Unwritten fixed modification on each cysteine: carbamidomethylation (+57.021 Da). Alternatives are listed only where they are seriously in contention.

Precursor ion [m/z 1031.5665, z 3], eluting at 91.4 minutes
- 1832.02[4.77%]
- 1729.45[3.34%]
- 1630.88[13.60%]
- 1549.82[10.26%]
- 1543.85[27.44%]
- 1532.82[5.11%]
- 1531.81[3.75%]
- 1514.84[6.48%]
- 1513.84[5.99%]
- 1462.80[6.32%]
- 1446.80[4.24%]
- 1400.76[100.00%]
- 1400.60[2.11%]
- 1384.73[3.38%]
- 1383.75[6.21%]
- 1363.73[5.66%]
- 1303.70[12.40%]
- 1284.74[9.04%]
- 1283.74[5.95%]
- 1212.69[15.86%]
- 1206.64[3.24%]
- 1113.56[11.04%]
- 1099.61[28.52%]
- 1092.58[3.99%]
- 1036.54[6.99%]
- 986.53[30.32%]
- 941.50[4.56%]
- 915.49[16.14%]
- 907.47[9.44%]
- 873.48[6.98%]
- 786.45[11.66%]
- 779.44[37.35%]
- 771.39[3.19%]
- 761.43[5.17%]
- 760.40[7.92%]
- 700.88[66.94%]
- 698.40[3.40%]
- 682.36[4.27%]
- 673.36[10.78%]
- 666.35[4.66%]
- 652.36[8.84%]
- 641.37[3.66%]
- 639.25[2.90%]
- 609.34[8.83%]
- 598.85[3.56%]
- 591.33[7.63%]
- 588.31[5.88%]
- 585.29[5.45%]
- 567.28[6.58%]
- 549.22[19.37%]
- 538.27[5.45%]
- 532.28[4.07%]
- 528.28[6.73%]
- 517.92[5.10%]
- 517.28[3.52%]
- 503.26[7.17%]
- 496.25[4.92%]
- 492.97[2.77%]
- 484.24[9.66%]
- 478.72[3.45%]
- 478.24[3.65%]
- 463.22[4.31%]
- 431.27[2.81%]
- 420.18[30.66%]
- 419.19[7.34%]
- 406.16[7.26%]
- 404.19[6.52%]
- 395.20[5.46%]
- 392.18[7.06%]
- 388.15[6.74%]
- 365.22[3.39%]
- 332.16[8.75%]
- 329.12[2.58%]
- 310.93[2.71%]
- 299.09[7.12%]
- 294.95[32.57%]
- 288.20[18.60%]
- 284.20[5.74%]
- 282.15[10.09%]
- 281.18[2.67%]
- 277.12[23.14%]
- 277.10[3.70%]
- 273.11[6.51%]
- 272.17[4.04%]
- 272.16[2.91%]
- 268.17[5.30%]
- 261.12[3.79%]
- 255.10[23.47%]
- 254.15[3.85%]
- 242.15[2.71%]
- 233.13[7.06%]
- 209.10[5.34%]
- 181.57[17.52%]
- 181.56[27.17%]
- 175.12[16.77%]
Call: AHSVTIK(ac)PSEK(ac)TVSPYAILAELK(ac)VNDR (90%)
Modifications: acetylation on K7, acetylation on K11 and acetylation on K23; Chemical formula: C138H226N36O44; Theoretical neutral mass: 3091.6554 Da; Matched intensity: 36%; From protein: Putative oxidoreductase TDA3 (TDA3, P38758); Position in protein: 359-385; Protein's organism: Saccharomyces cerevisiae; Stretches of unproven order: A1-H2, S3-V4, P8-E10, K11-T12, N25-D26
Annotation: 779.44 = b7, 986.53 = y8, 1099.61 = y9, 1543.85 = y13, 175.12 = y1, 915.49 = y7, 1212.69 = y10, 1630.88 = y14, 786.45 = y6, 673.36 = y5, 1549.82 = b14, 484.24 = int(K(ac)PSE), 1284.74 = y11 M+1, 609.34 = b6, 332.16 = int(PYA), 591.33 = b6-H2O, 419.19 = int(SPYA), 503.26 = y4, 404.19 = y3, 1462.80 = b13, 1283.74 = y11, 1363.73 = b12, 395.20 = b4, 538.27 = b10-NH3++, 585.29 = int(PSEK(ac)T), 209.10 = b2, 761.43 = b7-H2O, 1532.82 = b14-H2O M+1, 496.25 = b5, 682.36 = b12++, 1446.80 = y12, 1092.58 = b10, 1531.81 = b14-H2O, 478.24 = b5-H2O

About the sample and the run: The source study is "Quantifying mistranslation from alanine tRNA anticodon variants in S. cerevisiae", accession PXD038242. The specimen is from Saccharomyces cerevisiae. Conditions of this sample: material: cells; medium: medium lacking leucine and uracil. The peptides come from proteins digested with trypsin. The measurements used Orbitrap Eclipse as the mass spectrometer and HCD for fragmentation.